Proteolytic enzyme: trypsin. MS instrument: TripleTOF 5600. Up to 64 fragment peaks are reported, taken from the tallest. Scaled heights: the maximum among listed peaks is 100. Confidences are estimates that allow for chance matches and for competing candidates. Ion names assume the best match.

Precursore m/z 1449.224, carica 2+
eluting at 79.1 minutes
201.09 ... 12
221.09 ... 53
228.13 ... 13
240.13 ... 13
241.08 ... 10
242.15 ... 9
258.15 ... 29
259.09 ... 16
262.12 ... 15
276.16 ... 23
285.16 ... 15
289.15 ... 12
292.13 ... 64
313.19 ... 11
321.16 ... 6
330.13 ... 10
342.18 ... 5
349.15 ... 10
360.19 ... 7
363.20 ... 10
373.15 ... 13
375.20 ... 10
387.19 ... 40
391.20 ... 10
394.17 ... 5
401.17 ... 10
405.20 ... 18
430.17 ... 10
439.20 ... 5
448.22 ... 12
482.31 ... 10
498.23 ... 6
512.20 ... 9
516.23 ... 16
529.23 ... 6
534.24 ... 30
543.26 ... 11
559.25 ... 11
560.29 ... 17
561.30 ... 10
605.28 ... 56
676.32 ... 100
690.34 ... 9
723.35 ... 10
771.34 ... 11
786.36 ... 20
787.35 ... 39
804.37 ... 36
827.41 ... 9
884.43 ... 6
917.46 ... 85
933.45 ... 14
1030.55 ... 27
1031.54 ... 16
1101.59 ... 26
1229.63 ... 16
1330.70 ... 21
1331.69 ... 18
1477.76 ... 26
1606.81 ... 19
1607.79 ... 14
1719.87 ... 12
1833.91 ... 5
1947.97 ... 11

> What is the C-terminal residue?
Lysine, i.e. K.

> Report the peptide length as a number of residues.
The peptide has 26 residues.

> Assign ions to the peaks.
276.16 (y2 +EK), 405.20 (y3 +E), 534.24 (y4 +E), 605.28 (y5 +A), 676.32 (y6 +A), 804.37 (y7 +Q), 917.46 (y8 +L), 1030.55 (y9 +I), 1101.59 (y10 +A), 1229.63 (y11 +Q), 1477.76 (y13 +FT), 1606.81 (y14 +E), 1719.87 (y15 +L), 1833.91 (y16 +N), 1947.97 (y17 +N), 221.09 (b2 +GY), 292.13 (b3 +A), 391.20 (b4 +V), 448.22 (b5 +G), 723.35 (b7 +QF), 258.15 (y2-H2O), 387.19 (y3-H2O), 516.23 (y4-H2O), 786.36 (y7-H2O), 787.35 (y7-NH3), 559.25 (b6-NH3), 933.45 (b9-NH3), 363.20 (a4), 201.09 (AE internal), 228.13 (NL internal), 241.08 (EE-H2O internal), 242.15 (LQ internal), 259.09 (EE internal), 262.12 (FN internal), 285.16 (VGQ internal), 313.19 (QAI internal), 330.13 (AEE internal), 342.18 (NLN internal), 375.20 (FNL internal), 401.17 (AAEE internal)

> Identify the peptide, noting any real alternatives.
  GYAVGQFNLNNLEFTQAILQAAEEEK 0.99

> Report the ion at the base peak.
The peak at m/z 676.32 is the ion y6, which here means the last 6 residues (AAEEEK), charge 1+.

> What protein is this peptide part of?
Probable fructose-bisphosphate aldolase (fbaA, P13243), residues 17 to 42.

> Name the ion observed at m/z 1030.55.
m/z: 1030.55 | Ion: y9 | Description: the last 9 residues (ILQAAEEEK), charge 1+

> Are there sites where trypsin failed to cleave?
No site was missed.